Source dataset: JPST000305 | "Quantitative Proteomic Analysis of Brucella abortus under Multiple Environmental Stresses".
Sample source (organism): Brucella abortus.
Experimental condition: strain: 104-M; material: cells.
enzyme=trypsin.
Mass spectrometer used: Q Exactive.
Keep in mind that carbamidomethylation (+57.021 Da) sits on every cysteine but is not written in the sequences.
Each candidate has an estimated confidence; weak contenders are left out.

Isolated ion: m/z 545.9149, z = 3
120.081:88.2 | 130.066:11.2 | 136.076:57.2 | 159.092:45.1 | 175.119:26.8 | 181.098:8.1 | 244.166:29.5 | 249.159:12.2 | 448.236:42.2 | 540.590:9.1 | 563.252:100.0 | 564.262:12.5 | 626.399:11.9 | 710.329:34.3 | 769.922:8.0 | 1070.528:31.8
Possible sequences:
  IYYQGDWFDLCR 0.90
Mods: only the fixed ones | Monoisotopic mass: 1634.7188 Da | Precursor mass error: +2.5 ppm | Bond coverage: 4 of 11 | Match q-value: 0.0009 | Protein match: Threonine--tRNA ligase (thrS, Q57D65) | Observed mass: 1634.723 Da | Stretches of unproven order: I1-W7, L10-C11
Assignments: 563.25 y4+; 120.08 imm(F); 136.08 imm(Y); 159.09 imm(W); 448.24 y3+; 710.33 y5+; 175.12 y1+; 249.16 a2+